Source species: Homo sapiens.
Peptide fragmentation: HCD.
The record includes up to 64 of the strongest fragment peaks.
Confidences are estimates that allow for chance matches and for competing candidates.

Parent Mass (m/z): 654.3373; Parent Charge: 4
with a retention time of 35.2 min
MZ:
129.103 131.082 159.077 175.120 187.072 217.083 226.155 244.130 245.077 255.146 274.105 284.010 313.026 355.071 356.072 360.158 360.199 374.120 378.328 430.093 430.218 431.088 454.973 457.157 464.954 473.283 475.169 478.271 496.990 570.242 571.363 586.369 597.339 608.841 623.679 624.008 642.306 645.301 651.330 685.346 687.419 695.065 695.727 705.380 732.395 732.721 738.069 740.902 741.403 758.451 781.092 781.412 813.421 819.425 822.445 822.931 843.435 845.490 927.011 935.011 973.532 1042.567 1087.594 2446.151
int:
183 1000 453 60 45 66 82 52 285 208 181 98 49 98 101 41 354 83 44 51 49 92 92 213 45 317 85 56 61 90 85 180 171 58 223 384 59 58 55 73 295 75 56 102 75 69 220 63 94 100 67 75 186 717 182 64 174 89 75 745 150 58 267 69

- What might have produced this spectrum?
    SADEETIPKYAGHKNQSATLLGQR, 99%

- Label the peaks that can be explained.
  175.120 is y1, 360.199 is y3, 473.283 is y4, 586.369 is y5, 687.419 is y6, 758.451 is y7, 845.490 is y8, 973.532 is y9, 1087.594 is y10, 705.380 is y13 2+, 740.902 is y14 2+, 822.445 is y15 2+, 935.011 is y17 2+, 623.679 is y17 3+, 695.065 is y19 3+, 738.069 is y20 3+, 781.092 is y21 3+, 819.425 is y22 3+, 159.077 is b2, 274.105 is b3, 478.271 is y9-H2O 2+, 732.395 is y14-NH3 2+, 813.421 is y15-H2O 2+, 131.082 is a2, 187.072 is int(AD), 217.083 is int(DE-CO), 226.155 is int(PK), 245.077 is int(DE), 374.120 is int(DEE), 475.169 is int(DEET), 741.403 is y14 2+ isotope

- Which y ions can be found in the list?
  y1, y3, y4, y5, y6, y7, y8, y9, y10, y13, y14, y15, y17, y19, y20, y21 and y22.

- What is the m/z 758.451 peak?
  Ion y7 is the peak at m/z 758.451: the last 7 residues (ATLLGQR), charge 1+.

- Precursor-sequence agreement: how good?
  Theory gives m/z 654.3359; the error is then +2.1 ppm.

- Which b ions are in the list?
  b2 and b3.